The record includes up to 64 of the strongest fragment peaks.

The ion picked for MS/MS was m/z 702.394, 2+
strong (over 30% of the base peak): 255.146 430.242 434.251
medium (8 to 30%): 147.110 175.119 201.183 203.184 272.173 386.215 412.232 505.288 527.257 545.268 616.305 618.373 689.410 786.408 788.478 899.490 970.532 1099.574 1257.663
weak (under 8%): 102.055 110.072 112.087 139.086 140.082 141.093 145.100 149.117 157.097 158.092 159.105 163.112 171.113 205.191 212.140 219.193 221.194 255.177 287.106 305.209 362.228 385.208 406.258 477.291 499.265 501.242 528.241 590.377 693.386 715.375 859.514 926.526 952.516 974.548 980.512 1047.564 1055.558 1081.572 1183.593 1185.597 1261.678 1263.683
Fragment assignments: 175.119 [y1 +R], 272.173 [y2 +P], 430.242 [y4 +GT], 545.268 [y5 +N[Deamidated]], 616.305 [y6 +A], 715.375 [y7 +V], 786.408 [y8 +A], 899.490 [y9 +L], 970.532 [y10 +A], 434.251 [b1 +[iTRAQ8plex]-E], 505.288 [b2 +A], 618.373 [b3 +L], 689.410 [b4 +A], 788.478 [b5 +V], 859.514 [b6 +A], 974.548 [b7 +N[Deamidated]], 158.092 [y1-NH3], 255.146 [y2-NH3], 412.232 [y4-H2O], 527.257 [y5-H2O], 528.241 [y5-NH3], 952.516 [y10-H2O], 406.258 [a1], 477.291 [a2], 590.377 [a3], 693.386 [parent-H2O²⁺], 171.113 [internal AV], 102.055 [E immonium], 112.087 [R-NH3 immonium]
Top candidate: [iTRAQ8plex]-EALAVAN[Deamidated]GTPR, secure, 99%
PTMs: an iTRAQ 8-plex tag on the N-terminus and deamidation on N7; Formula: C53[13C]7H102N17[15N]O20; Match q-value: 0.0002; Neutral mass: 1402.773 Da

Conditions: The sample under study is from Capra hircus. Sample details: strain: Anhui white goat; material: ovary; itraq mix: prepubertal and pubertal ovaries. Digest: trypsin. Spectra were acquired on Q Exactive HF.